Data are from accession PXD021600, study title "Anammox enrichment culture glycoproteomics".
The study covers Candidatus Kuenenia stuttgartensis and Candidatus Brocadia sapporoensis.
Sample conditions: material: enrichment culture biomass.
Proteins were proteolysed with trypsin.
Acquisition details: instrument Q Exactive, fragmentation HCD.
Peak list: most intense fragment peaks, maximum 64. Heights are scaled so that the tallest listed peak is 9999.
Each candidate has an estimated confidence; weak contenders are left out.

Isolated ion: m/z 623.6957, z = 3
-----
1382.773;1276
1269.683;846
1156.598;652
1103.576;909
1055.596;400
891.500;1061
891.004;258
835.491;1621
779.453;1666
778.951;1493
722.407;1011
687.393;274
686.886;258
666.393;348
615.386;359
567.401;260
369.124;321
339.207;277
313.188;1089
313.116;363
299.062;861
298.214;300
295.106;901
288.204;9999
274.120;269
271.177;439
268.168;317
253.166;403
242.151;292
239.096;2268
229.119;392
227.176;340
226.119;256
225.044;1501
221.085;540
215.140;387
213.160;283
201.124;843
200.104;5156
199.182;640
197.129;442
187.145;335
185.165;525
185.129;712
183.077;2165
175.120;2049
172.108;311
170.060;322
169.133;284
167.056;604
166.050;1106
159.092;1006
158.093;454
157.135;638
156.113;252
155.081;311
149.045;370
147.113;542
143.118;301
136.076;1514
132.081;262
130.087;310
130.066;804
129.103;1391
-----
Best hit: AQLLALRPDFEIVDLR - very strong, 99%
Modifications: none | Elemental formula: C85H141N23O24 | Monoisotopic mass: 1868.0520 Da | Precursor error: +7.1 ppm | Matched intensity: 61% | Backbone bonds with an ion: 9 of 15 | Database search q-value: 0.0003 | Species: Kuenenia stuttgartiensis | Measured neutral mass: 1868.065 Da
Peaks accounted for: 157.14 -> int LA-CO, 158.09 -> y(1)-NH3, 172.11 -> a(2), 175.12 -> y(1), 183.08 -> b(2)-NH3, 185.13 -> int LA, 185.17 -> int IV-CO, 199.18 -> int LL-CO, 200.10 -> b(2), 201.12 -> int DL-CO, 213.16 -> int IV, 227.18 -> int LL, 229.12 -> int DL, 242.15 -> int QL, 271.18 -> y(2)-NH3, 288.20 -> y(2), 298.21 -> int LLA, 313.19 -> b(3), 615.39 -> y(5), 686.89 -> y(11)++, 687.39 -> y(11)++ isotope, 722.41 -> y(12)++, 778.95 -> y(13)++, 779.45 -> y(13)++ isotope, 835.49 -> y(14)++, 891.00 -> y(15)-NH3++, 891.50 -> y(7), 1103.58 -> y(9)